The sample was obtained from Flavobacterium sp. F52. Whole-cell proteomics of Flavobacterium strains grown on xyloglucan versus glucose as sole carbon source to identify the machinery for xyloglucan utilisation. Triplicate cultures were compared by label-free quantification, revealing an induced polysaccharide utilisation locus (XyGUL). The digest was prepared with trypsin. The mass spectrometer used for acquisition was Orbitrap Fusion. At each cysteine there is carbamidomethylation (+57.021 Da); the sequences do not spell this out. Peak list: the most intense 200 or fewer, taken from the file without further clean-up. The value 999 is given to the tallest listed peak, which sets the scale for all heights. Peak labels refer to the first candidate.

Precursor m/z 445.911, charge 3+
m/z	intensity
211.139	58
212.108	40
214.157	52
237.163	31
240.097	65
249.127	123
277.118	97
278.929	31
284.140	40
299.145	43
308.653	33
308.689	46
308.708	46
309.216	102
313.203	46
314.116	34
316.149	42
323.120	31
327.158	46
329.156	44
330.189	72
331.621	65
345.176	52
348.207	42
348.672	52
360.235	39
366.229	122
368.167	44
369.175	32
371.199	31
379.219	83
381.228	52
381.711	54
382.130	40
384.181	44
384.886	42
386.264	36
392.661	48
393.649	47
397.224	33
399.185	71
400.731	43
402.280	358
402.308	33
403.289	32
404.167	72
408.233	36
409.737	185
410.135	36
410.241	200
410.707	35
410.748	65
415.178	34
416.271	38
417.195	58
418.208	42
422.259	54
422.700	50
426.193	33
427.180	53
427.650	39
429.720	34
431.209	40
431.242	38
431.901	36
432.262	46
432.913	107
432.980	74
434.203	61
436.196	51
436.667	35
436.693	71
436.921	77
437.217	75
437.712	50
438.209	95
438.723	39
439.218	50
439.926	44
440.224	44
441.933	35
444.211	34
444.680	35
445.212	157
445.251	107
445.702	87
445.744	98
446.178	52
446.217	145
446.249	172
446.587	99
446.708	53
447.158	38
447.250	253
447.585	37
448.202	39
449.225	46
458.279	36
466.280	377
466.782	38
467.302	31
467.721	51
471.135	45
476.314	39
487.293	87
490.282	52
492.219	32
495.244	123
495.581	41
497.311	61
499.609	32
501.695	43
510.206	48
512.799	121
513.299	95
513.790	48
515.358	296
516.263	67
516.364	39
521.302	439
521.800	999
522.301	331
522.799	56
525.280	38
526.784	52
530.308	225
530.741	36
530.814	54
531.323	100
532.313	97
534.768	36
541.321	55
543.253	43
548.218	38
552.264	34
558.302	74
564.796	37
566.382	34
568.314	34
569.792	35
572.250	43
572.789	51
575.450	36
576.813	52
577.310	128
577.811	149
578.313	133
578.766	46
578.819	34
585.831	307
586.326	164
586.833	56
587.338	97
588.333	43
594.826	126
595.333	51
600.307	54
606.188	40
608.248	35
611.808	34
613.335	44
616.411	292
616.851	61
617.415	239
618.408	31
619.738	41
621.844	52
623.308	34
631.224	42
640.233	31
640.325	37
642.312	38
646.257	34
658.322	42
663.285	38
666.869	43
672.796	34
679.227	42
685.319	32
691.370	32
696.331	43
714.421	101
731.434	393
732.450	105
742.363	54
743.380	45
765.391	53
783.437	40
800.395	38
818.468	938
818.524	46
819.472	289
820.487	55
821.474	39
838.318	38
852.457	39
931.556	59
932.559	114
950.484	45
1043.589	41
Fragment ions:
mz,ion
402.280,y3+ +VKR
515.358,y4+ +L
616.411,y5+ +T
308.708,y5++
731.434,y6+ +D
818.468,y7+ +S
409.737,y7++
931.556,y8+ +L
466.280,y8++
530.308,y9++ +Q
594.826,y10++ +E
277.118,b2+ +FE
400.731,y7-H2O++
521.302,y9-H2O++
521.800,y9-NH3++
585.831,y10-H2O++
572.789,b10-NH3++
316.149,int(LSD)
417.195,int(LSDT)
466.782,y8++ iso1
516.364,y4+ iso1
522.301,y9-NH3++ iso1
522.799,y9-NH3++ iso2
530.814,y9++ iso1
595.333,y10++ iso1
617.415,y5+ iso1
819.472,y7+ iso1
What it could be:
* FEQLSDTLVKR - almost certain, 99%
PTMs: none
Monoisotopic mass: 1334.7194 Da
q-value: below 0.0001
Precursor neutral mass: 1334.711 Da